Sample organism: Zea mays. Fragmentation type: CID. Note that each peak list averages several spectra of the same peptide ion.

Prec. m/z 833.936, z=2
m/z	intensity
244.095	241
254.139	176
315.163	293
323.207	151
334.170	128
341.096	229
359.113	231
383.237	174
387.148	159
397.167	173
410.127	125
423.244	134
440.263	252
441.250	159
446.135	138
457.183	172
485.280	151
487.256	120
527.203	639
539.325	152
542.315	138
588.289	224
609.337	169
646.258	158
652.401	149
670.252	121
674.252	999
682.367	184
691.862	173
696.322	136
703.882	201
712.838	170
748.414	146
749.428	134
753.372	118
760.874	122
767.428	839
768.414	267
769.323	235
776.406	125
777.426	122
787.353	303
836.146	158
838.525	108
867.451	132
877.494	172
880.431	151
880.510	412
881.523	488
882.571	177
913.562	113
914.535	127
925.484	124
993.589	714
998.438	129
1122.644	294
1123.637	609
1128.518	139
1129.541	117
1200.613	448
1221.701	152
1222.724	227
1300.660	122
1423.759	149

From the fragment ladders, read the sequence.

Precursor (2+) at m/z 833.936: neutral mass 1665.857 Da.

y series, read from the C-terminus, starting from water plus a proton (19.018):
y 383.237: +364.219 = a gap (residues unknown)
y 440.263: +57.026 = G
y 539.325: +99.062 = V
y 652.401: +113.076 = L/I
y 767.428: +115.027 = D
y 880.510: +113.082 = L/I
y 993.589: +113.079 = L/I
y 1122.644: +129.055 = E
y 1221.701: +99.057 = V
y 1423.759: +202.058 = a gap, perhaps A + M, or C + V, or D + S
From the last y ion to the whole peptide (MH+): 243.11 = a gap, perhaps D + K, or G + W

Reading from the N-terminal end, the b series starts at a proton (1.007):
b 244.095: +243.088 = a gap, perhaps D + Q, or E + N, or G + W
b 359.113: +115.018 = D
b 446.135: +87.022 = S
b 674.252: +228.117 = a gap, perhaps D + L/I, or E + V
b 787.353: +113.101 = L/I

Combined: <243.088>DSVELLDLVG<364.219>. These steps give only the mass of each gap. Each L may be isoleucine.

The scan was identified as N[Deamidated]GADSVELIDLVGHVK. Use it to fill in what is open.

The gap of 243.088 is N[Deamidated]GA, calculated 243.086.
The gap of 364.219 is HVK, calculated 364.222.
Peptide mass: 1665.857 Da (calculated).

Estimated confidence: 99%
Peaks accounted for:
  383.237 y3
  440.263 y4
  539.325 y5
  652.401 y6
  767.428 y7
  880.510 y8
  993.589 y9
  1122.644 y10
  1221.701 y11
  1423.759 y13
  776.406 y15²⁺
  244.095 b3
  359.113 b4
  446.135 b5
  674.252 b7
  787.353 b8
  1128.518 b11
  760.874 b15²⁺
  749.428 y7-H2O
  703.882 y13-NH3²⁺
  341.096 b4-H2O
  527.203 b6-H2O
  769.323 b8-H2O
  998.438 b10-NH3
  646.258 a7
  1222.724 y11 13C